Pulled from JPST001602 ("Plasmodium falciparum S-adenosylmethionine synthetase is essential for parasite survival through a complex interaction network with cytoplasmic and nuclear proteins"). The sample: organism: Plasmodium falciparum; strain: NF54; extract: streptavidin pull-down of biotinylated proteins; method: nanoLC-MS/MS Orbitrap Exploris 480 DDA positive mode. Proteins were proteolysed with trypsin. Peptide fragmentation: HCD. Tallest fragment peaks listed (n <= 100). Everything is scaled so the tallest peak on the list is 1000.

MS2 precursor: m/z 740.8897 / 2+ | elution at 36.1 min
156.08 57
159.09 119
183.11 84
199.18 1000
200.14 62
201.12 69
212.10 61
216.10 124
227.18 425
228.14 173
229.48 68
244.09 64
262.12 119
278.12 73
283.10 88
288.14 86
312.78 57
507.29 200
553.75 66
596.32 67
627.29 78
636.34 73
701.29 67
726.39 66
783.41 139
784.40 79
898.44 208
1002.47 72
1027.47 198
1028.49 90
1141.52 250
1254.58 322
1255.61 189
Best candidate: LILNEDFEFNVK
How sure: 0.99
Modified residues: none | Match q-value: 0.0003 | Precursor neutral mass: 1479.765 Da
Fragment annotation: 199.18 a2, 200.14 internal-LN-CO, 216.10 internal-NE-CO, 227.18 b2, 228.14 internal-LN, 244.09 internal-NE, 262.12 internal-FN, 507.29 y4, 636.34 y5, 783.41 y6, 898.44 y7, 1027.47 y8, 1141.52 y9